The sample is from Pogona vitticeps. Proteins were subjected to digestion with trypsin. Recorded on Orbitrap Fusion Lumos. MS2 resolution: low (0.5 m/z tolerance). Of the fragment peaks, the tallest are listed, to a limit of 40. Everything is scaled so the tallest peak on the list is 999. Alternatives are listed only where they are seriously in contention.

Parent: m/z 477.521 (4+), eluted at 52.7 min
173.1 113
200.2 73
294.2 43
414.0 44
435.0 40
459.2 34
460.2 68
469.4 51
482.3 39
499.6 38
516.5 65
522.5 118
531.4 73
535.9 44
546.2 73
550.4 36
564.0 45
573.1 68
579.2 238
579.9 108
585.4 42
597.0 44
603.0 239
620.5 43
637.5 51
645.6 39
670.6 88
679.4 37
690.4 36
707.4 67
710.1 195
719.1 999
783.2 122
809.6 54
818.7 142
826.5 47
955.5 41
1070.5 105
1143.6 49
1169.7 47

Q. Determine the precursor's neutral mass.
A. 1906.055 Da, found by subtracting 1.00728 from the m/z and multiplying the difference by 4.

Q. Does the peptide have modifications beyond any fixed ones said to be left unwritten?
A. Nope.

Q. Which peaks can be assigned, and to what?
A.
- 294.2: y(2)
- 826.5: y(6)
- 414.0: y(6)++
- 955.5: y(7)
- 1070.5: y(8)
- 535.9: y(8)++
- 1169.7: y(9)
- 585.4: y(9)++
- 719.1: y(12)++
- 783.2: y(13)++
- 522.5: y(13)+++
- 818.7: y(14)++
- 546.2: y(14)+++
- 579.2: y(15)+++
- 603.0: y(16)+++
- 173.1: b(2)
- 710.1: y(12)-H2O++
- 670.6: y(11)++ or b(13)-H2O++

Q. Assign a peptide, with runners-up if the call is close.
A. TAVAKPGLVDEFEKKFK [confident, 99%]

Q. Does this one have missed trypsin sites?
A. 2: after K14 and K15.

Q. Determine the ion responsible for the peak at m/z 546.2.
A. m/z 546.2 = y(14)+++; the last 14 residues (AKPGLVDEFEKKFK), charge 3+.